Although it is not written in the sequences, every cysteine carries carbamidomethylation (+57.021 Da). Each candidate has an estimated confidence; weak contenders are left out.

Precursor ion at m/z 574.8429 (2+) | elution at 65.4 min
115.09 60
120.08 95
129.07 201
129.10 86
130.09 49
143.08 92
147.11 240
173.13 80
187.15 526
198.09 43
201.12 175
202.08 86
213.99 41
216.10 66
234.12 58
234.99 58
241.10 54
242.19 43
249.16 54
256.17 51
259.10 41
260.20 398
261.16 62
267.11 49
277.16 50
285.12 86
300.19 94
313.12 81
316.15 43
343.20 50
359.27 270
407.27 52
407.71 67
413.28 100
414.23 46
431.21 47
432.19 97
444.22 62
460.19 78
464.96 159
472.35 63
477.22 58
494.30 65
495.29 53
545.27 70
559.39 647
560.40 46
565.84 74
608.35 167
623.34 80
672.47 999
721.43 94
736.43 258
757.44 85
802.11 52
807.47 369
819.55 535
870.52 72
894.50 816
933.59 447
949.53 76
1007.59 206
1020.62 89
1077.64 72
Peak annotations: y1 +K = 147.11, y2 +L = 260.20, y3 +V = 359.27, y4 +I = 472.35, y5 +S = 559.39, y6 +L = 672.47, y7 +F = 819.55, y8 +N = 933.59, y9 +S = 1020.62, y10 +G = 1077.64, b2 +AG = 129.07, b3 +S = 216.10, y1-H2O = 129.10, y1-NH3 = 130.09, y2-H2O = 242.19, b3-H2O = 198.09, b4-NH3 = 313.12, b5-NH3 = 460.19, precursor-H2O^2+ = 565.84, int LS-CO = 173.13, int LS = 201.12, int SN = 202.08, int GSN-H2O = 241.10, int GSN = 259.10, int FL = 261.16, int SIV = 300.19, int LSIV = 413.28, Imm-F = 120.08
Peptide candidates:
* AGSNFLSIVLK	99%
Chemical formula: C53H89N13O15; Precursor mass error: +9.7 ppm; Intensity explained: 55%; Bonds covered: 10 of 10; Source protein: Serine/threonine-protein kinase Nek11 (NEK11, Q8NG66); Location: 233-243; Order taken from the database: none

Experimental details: The sample was taken from Homo sapiens. Note that fragmentation was by HCD.